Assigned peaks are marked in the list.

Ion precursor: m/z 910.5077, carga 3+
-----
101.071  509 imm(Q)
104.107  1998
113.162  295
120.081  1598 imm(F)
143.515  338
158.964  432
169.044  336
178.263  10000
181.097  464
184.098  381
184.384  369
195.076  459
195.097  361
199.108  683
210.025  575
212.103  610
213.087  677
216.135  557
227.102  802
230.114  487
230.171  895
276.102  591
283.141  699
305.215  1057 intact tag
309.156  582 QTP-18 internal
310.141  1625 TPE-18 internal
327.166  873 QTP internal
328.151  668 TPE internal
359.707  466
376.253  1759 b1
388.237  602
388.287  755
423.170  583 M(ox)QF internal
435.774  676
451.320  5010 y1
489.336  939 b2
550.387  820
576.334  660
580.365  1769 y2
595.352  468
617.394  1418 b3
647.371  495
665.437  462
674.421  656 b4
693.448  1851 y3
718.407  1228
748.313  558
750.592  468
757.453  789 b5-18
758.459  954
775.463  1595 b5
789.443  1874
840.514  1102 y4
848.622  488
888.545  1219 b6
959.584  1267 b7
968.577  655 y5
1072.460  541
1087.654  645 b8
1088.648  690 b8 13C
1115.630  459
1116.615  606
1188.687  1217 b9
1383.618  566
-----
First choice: (tmtpro)-ALQGTIAQTPETVM(ox)QFLEK(tmtpro)
Confidence: 99%
PTMs: a TMTpro tag on the N-terminus, oxidation on M14 and a TMTpro tag on K19; Molecular formula: C109[13C]14H203N25[15N]4O37S; Calculated mass: 2728.4966 Da; Backbone bonds with an ion: 14 of 18; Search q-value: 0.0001; Neutral mass: 2728.501 Da

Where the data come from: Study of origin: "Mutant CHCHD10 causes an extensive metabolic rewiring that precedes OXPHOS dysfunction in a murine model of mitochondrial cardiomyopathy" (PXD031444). Sample: Mus musculus. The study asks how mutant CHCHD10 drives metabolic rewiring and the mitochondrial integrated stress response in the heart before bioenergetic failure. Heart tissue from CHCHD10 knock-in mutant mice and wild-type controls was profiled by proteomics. Recorded for this sample: material: heart. Proteins were subjected to digestion with trypsin. The mass spectrometer used was Orbitrap Fusion Lumos, with HCD as the fragmentation method.